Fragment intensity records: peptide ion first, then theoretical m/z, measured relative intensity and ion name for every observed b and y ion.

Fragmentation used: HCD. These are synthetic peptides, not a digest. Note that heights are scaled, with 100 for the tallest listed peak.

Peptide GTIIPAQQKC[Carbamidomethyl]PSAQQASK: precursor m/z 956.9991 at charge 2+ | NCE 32
147.113 10 y1+
159.076 8 b2+
234.145 23 y2+
272.160 100 b3+
305.182 29 y3+
385.245 16 b4+
433.241 18 y4+
561.299 12 y5+
632.336 5 y6+
719.368 7 y7+
764.880 66 y14++
809.452 5 b8+
816.421 87 y8+
821.422 6 y15++
976.452 50 y9+
1104.547 27 y10+
1232.605 15 y11+
1360.664 5 y12+
1431.701 5 y13+
1528.754 64 y14+

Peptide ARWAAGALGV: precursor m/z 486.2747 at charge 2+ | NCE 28
118.086 21 y1+
175.108 69 y2+
228.146 2 b2+
288.192 11 y3+
307.164 2 b6++
342.682 11 b7++
399.224 3 b8++
414.225 1 b3+
416.250 1 y5+
427.735 3 b9++
485.262 3 b4+
487.287 1 y6+
556.299 7 b5+
613.320 14 b6+
684.358 100 b7+
797.442 86 b8+
854.463 43 b9+

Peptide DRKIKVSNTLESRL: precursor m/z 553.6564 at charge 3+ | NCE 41
132.102 6 y1+
257.161 2 b4++
272.135 13 b2+
288.203 2 y2+
309.184 2 y5++
321.208 29 b5++
370.742 20 b6++
375.235 55 y3+
400.230 19 b3+
414.259 15 b7++
471.280 8 b8++
504.278 100 y4+
513.314 23 b4+
521.804 5 b9++
578.346 3 b10++
617.362 62 y5+
641.409 37 b5+
642.867 3 b11++
686.383 5 b12++
718.409 45 y6+
740.478 7 b6+
827.510 4 b7+
832.452 23 y7+
919.484 41 y8+
941.553 3 b8+
1018.553 6 y9+

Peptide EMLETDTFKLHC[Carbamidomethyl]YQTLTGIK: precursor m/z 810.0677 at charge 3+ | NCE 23
147.113 8 y1+
260.197 2 y2+
261.090 49 b2+
374.174 17 b3+
418.266 2 y4+
503.217 10 b4+
542.279 4 y9++
610.808 12 y10++
667.350 8 y11++
673.326 12 b11++
731.398 11 y12++
753.342 9 b12++
855.456 23 y14++
912.969 36 y15++
923.520 8 y8+
963.493 100 y16++
1028.014 100 y17++
1083.550 12 y9+
1084.556 85 y18++

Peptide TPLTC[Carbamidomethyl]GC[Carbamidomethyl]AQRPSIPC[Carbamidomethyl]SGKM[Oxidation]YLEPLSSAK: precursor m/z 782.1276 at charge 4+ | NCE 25
147.113 18 y1+
199.108 47 b2+
218.150 8 y2+
305.182 12 y3+
312.192 40 b3+
392.214 12 y4+
413.239 21 b4+
573.263 11 b10++
573.270 11 b5+
577.792 9 y10++
602.351 42 y6+
641.839 6 y11++
670.350 6 y12++
721.848 23 b13++
731.393 19 y7+
761.344 13 b20+++
770.374 11 b14++
779.396 10 y21+++
842.053 8 b22+++
842.408 24 y15++
844.477 20 y8+
850.389 10 b15++
851.747 30 y23+++
893.905 7 b16++
905.090 45 y24+++
922.416 15 b17++
938.773 100 y25+++
976.468 46 y26+++
986.464 10 b18++
1007.541 25 y9+
1008.818 10 y27+++
1154.576 14 y10+
1442.688 5 b13+

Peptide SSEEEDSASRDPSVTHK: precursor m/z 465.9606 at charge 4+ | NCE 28
147.113 14 y1+
175.071 45 b2+
242.648 2 y4++
284.172 20 y2+
304.114 8 b3+
334.690 78 y6++
366.528 3 y10+++
385.219 32 y3+
395.539 8 y11+++
433.157 17 b4+
433.881 2 y12+++
470.254 7 y8++
484.288 23 y4+
513.770 99 y9++
549.289 100 y10++
562.199 9 b5+
571.320 19 y5+
592.805 87 y11++
597.231 2 b11++
650.318 70 y12++
668.373 30 y6+
677.226 10 b6+
714.839 44 y13++
764.258 3 b7+
779.361 32 y14++
783.400 2 y7+

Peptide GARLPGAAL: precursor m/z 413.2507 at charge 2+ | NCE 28
129.066 1 b2+
132.102 47 y1+
203.139 35 y2+
248.156 1 b5++
274.176 1 y3+
276.666 1 b6++
285.167 6 b3+
312.185 16 b7++
347.703 13 b8++
398.251 7 b4+
428.250 4 y5+
495.304 2 b5+
541.334 1 y6+
552.325 13 b6+
623.362 100 b7+
694.399 72 b8+
697.436 2 y7+

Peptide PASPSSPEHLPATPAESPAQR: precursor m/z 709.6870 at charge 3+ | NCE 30
169.097 69 b2+
175.119 14 y1+
256.129 46 b3+
428.220 41 y8++
445.704 56 b9++
471.267 13 y4+
478.743 10 y9++
502.246 26 b10++
558.299 22 y5+
562.788 24 y11++
586.291 9 b12++
636.815 9 b13++
687.342 18 y6+
687.860 5 y13++
753.341 21 b8+
758.379 15 y7+
800.908 5 y15++
844.424 7 y16++
855.432 82 y8+
890.400 20 b9+
936.466 31 y18++
956.480 13 y9+
979.982 26 y19++
1003.484 28 b10+
1015.500 16 y20++
1027.517 9 y10+
1124.569 100 y11+

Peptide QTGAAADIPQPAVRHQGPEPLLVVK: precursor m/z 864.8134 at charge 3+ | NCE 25
147.113 2 y1+
230.114 7 b2+
246.181 2 y2+
358.172 5 b4+
429.209 5 b5+
500.246 2 b6+
615.273 5 b7+
686.907 2 y12++
728.357 5 b8+
933.041 100 y17++
989.583 21 y18++
1047.097 25 y19++
1082.615 30 y20++
1118.134 21 y21++
1153.653 2 y22++
1182.163 26 y23++

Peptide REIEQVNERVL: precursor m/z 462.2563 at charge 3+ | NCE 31
132.102 9 y1+
231.170 5 y2+
264.642 4 b4++
286.151 11 b2+
387.271 12 y3+
399.235 37 b3+
516.314 19 y4+
528.278 59 b4+
577.799 11 b9++
630.357 100 y5+
656.336 75 b5+
729.425 29 y6+